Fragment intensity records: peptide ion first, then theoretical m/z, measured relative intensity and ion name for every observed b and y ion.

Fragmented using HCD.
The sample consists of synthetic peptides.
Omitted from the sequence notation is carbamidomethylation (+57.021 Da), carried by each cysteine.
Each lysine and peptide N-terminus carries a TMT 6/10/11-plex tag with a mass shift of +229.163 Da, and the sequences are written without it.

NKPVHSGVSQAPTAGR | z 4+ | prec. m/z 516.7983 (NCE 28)
251.143 33 y5 2+
286.661 3 y6 2+
303.178 6 y3
345.555 6 b5 3+
374.566 12 b6 3+
393.573 25 b7 3+
404.225 9 y4
426.596 28 b8 3+
449.300 9 b4 2+
455.607 25 b9 3+
498.293 46 b10 3+
501.278 100 y5
517.829 31 b5 2+
521.972 66 b11 3+
561.345 6 b6 2+
572.315 36 y6
589.856 13 b7 2+
639.390 28 b8 2+
682.906 8 b9 2+
700.374 13 y7
746.935 17 b10 2+
782.454 17 b11 2+
787.406 24 y8
943.496 4 y10

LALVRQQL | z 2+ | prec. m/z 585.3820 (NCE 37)
132.102 6 y1
260.160 7 y2
343.254 53 b1
388.219 5 y3
391.776 56 b5 2+
414.291 50 b2
455.805 20 b6 2+
519.835 25 b7 2+
527.375 100 b3
544.320 10 y4
626.444 65 b4
756.473 14 y6
782.545 8 b5
827.510 49 y7

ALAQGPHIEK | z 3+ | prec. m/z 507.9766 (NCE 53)
301.207 85 b1
376.276 31 y1
378.234 3 y4 2+
414.291 100 b2
452.764 1 b7 2+
485.328 74 b3
505.318 31 y2
613.387 26 b4
618.402 14 y3
670.409 31 b5
755.461 2 y4

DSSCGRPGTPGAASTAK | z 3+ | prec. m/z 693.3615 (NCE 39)
345.197 86 b1
376.276 73 y1
432.229 27 b2
446.711 86 b6 2+
447.313 61 y2
466.274 32 y8 2+
519.261 32 b3
548.361 47 y3
574.272 15 b9 2+
635.393 81 y4
686.827 26 b12 2+
706.430 59 y5
722.346 18 b13 2+
736.313 27 b5
765.862 17 b14 2+
777.467 26 y6
816.386 22 b15 2+
834.488 28 y7
851.904 21 b16 2+
867.444 99 y16 2+
892.414 17 b6
931.541 100 y8
1186.663 47 y11

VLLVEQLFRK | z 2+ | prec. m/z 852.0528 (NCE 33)
329.239 100 b1
376.276 89 y1
442.323 74 b2
460.798 21 y5 2+
555.407 68 b3
654.475 37 b4
664.419 26 b9 2+
679.445 16 y3
783.518 37 b5
920.588 32 y5
1024.660 16 b7
1049.630 42 y6
1148.699 47 y7
1261.783 37 y8
1327.830 21 b9
1374.867 53 y9

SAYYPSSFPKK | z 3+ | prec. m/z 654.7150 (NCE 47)
317.202 59 b1
376.276 43 y1
388.239 100 b2
415.797 12 y3 2+
489.331 3 y4 2+
532.847 2 y5 2+
551.303 83 b3
624.889 4 y7 2+
714.366 30 b4
733.534 3 y2
830.586 15 y3
898.451 4 b6
977.655 2 y4
985.483 2 b7
1064.687 1 y5
1151.719 1 y6
1248.772 3 y7

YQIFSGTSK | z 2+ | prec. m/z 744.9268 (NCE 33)
376.276 51 y1
393.234 75 b1
463.308 26 y2
521.292 100 b2
564.355 10 y3
621.377 38 y4
634.376 59 b3
708.409 70 y5
781.445 39 b4
855.477 93 y6
868.477 22 b5
968.561 59 y7
1026.546 10 b7
1096.620 42 y8
1113.578 10 b8

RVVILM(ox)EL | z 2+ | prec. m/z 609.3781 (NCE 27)
132.102 4 y1
261.145 6 y2
349.250 7 b4 2+
386.271 5 b1
405.792 20 b5 2+
408.180 18 y3
479.309 39 b6 2+
485.340 4 b2
521.264 6 y4
543.831 100 b7 2+
584.408 11 b3
634.348 3 y5
697.492 16 b4
810.576 17 b5
957.612 9 b6
1086.654 2 b7